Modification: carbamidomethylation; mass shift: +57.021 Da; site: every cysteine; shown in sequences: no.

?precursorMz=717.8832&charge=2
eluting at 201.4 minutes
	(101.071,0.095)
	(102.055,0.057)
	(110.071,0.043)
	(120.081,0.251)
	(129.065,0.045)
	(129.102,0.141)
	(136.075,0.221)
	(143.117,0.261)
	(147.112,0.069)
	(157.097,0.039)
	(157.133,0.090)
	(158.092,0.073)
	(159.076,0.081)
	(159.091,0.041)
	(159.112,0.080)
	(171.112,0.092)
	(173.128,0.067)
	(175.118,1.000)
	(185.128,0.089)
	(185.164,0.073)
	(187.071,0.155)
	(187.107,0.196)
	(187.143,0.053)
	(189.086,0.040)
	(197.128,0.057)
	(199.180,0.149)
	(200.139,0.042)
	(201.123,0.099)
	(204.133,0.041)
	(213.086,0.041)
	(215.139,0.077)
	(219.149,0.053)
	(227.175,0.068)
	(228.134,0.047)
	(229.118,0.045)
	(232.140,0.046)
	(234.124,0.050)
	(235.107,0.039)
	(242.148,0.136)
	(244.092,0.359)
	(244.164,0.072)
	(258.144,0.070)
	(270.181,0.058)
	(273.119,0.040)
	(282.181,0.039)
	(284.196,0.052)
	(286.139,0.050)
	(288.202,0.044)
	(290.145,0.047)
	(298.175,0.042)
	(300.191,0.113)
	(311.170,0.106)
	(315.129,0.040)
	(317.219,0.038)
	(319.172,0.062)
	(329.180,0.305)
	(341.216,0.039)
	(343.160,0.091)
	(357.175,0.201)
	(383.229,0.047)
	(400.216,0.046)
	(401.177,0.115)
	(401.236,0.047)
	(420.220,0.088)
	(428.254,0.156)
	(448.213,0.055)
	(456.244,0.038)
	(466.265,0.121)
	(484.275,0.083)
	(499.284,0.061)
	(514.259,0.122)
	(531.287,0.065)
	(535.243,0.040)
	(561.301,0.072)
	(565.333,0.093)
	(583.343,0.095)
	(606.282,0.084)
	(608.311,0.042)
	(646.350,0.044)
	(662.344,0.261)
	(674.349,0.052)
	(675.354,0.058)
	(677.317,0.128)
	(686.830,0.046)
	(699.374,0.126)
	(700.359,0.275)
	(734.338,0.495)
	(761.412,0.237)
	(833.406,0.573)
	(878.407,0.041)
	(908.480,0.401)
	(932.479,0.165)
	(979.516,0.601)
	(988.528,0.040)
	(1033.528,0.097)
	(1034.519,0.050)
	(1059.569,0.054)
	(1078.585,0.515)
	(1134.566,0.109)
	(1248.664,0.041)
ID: GEGIVAFVTLESGR
Match probability: 99%
Modified residues: none
Chemical formula: C63H103N17O21
Theoretical neutral mass: 1433.7514 Da
Peak identities:
y_1	175.12
y_9	979.52
y_10	1078.59
y_8	908.48
b_3	244.09
a_4	329.18
y_6	662.34
Imm-F	120.08
y_7	761.41
b_4	357.18
b_2	187.07
a_2	159.08
y_1-NH3	158.09
y_5	561.30
y_10-NH3++	531.29
y_3	319.17
int. GIV	270.18
Imm-E	102.06
y_4	448.21
b_7	674.35
int. IVA	284.20
y_2	232.14
a_7	646.35
int. GIVA	341.22
b_5	456.24

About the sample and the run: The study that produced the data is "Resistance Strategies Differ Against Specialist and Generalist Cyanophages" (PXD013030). Experimental condition: organism: Synechococcus; treatment: cyanophage infection. Peptides were generated by digestion with trypsin. These are HCD spectra acquired on Q Exactive.